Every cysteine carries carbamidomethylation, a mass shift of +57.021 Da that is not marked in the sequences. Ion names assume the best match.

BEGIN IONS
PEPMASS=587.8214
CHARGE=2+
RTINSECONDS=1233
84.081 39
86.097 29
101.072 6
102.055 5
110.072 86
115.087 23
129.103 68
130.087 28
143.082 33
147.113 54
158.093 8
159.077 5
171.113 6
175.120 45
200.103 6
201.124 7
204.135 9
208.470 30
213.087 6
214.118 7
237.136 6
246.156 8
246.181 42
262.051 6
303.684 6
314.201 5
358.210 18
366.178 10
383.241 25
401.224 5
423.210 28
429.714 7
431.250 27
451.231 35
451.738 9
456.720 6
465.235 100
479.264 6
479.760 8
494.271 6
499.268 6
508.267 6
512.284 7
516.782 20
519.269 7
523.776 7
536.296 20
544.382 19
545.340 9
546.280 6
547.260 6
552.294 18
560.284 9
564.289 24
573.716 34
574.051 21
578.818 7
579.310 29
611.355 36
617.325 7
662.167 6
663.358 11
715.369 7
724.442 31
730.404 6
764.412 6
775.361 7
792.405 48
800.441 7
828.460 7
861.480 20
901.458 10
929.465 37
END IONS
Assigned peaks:
  84.081 Imm-K-NH3
  86.097 Imm-L/I
  102.055 Imm-E
  110.072 Imm-H
  115.087 a2
  129.103 y1-H2O
  130.087 y1-NH3
  143.082 b2
  147.113 y1
  200.103 b3
  237.136 HV internal
  246.181 y2
  366.178 VEH internal
  383.241 y3
  431.250 y7^2
  456.720 b9-NH3^2
  465.235 b9^2
  479.264 y8-H2O^2
  479.760 y8-NH3^2
  494.271 y4-H2O
  508.267 y9-NH3^2
  512.284 y4
  516.782 y9^2
  536.296 a6
  546.280 b6-H2O
  547.260 b6-NH3
  552.294 y10^2
  564.289 b6
  578.818 precursor-H2O^2
  579.310 precursor-NH3^2
  611.355 y5
  663.358 b7
  724.442 y6
  775.361 b8-NH3
  792.405 b8
  861.480 y7
  929.465 b9
Top candidate: AAGNHIVEHVK
Reliability: 0.99
Elemental formula: C51H83N17O15; Bond coverage: 10 of 10; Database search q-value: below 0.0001; Precursor neutral mass: 1173.628 Da; Residues the ladder does not order: none

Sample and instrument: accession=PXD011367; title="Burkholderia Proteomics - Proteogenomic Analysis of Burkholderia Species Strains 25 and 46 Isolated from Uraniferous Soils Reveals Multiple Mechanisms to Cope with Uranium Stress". The origin of the sample is Burkholderia sp. H5.7(2011). Cell pellets lysed in SDS buffer with freeze-thaw and bead beating; SDS-PAGE lanes cut into four sections, in-gel trypsin digestion; nanoLC C18 60 min gradient, Q Exactive HF data-dependent MS/MS; three technical replicates. Conditions of this sample: strain: SRS-46; genome: SAMN08567954; material: cells; treatment: uranyl nitrate; dose: 1000 µM uranium; time: 1 day; medium: 4 M medium with 0.04% yeast extract. Protease: trypsin.